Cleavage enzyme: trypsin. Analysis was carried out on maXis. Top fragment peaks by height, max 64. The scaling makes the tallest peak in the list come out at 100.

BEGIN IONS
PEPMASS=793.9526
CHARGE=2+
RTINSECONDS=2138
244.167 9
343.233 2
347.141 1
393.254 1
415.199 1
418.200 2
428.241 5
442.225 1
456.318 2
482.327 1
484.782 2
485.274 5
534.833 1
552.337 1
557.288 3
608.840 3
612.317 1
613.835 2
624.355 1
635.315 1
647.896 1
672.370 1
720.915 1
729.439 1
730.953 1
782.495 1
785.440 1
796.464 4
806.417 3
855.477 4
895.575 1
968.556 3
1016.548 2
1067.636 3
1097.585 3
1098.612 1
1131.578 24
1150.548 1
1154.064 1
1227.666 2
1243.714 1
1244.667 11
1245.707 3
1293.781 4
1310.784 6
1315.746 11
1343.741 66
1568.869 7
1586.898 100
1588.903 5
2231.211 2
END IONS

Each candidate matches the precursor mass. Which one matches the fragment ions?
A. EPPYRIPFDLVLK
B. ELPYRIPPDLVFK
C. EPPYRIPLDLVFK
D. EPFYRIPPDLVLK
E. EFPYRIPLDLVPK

Select E (EFPYRIPLDLVPK).

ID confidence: secure
Labelled peaks: 1586.898 (precursor); 1343.741 (b11); 1131.578 (b9); 1244.667 (b10); 1315.746 (a11); 244.167 (y2); 1310.784 (y11); 806.417 (b6); 557.288 (b9-H2O++); 456.318 (y4); 343.233 (y3); 613.835 (b10-H2O++); 1016.548 (b8); 720.915 (y12-NH3++); 785.440 (precursor-NH3++); 672.370 (b11++); 729.439 (y12++)